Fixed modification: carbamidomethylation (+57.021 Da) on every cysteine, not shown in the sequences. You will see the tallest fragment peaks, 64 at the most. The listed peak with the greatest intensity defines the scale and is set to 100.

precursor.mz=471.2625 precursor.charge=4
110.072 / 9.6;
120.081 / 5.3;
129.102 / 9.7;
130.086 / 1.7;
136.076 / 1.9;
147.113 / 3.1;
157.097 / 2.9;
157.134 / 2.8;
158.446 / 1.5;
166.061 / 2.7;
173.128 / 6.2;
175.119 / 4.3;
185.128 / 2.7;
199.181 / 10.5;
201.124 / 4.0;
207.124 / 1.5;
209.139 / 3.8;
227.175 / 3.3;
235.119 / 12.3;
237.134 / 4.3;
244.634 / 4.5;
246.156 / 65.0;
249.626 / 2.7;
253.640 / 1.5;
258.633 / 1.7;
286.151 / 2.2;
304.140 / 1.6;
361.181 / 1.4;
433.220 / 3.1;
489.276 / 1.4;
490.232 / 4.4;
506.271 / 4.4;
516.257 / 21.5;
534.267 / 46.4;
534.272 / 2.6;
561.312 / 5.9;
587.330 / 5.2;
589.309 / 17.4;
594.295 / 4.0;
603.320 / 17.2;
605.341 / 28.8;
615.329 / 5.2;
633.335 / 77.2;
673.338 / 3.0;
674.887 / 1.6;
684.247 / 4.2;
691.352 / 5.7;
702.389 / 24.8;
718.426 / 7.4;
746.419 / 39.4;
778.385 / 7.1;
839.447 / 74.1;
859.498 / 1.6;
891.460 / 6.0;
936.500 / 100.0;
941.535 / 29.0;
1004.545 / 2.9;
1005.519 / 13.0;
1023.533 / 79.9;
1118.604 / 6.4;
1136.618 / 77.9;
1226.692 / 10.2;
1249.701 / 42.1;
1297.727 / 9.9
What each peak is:
175.119: y1 +R
246.156: y2 +A
361.181: y3 +D
489.276: y4 +K
603.320: y5 +N
702.389: y6 +V
839.447: y7 +H
936.500: y8 +P
1023.533: y9 +S
1136.618: y10 +I
1249.701: y11 +L
674.887: y12 2+ +V
286.151: b2 +ER
433.220: b3 +F
534.267: b4 +T
633.335: b5 +V
746.419: b6 +L
859.498: b7 +I
1005.519: y9-H2O
1118.604: y10-H2O
516.257: b4-H2O
258.633: b4-H2O 2+
615.329: b5-H2O
506.271: a4
605.341: a5
718.426: a6
173.128: internal-TV-CO
199.181: internal-LI-CO
201.124: internal-TV
207.124: internal-PH-CO
209.139: internal-HV-CO
227.175: internal-LI
235.119: internal-PH
237.134: internal-HV
691.352: internal-PHVNKD
110.072: immonium H
120.081: immonium F
Sequence: ERFTVLISPHVNKDAR, 98%
Elemental formula: C83H136N26O24 | Mass error: -0.6 ppm | Explained intensity: 84% | Backbone bonds with an ion: 14 of 15 | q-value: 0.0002 | Protein match: Small ribosomal subunit protein uS10 (rpsJ, P0A7R7) | Protein positions: 47-62 | Species: Escherichia coli | Measured neutral mass: 1881.021 Da | Stretches of unproven order: E1-R2

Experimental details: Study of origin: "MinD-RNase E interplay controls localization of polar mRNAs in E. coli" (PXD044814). Sample: Escherichia coli. Sample conditions: strain: chi1488 (minicell-producing); material: minicells (cell poles); extract: anti-GFP pull-down of MS2-GFP-bound RNA, on-bead tryptic digest. Proteins were subjected to digestion with trypsin. Acquired on Q Exactive Plus. Peaks come from MaxQuant's processed lists, in which most multiply charged fragments are given as 1+.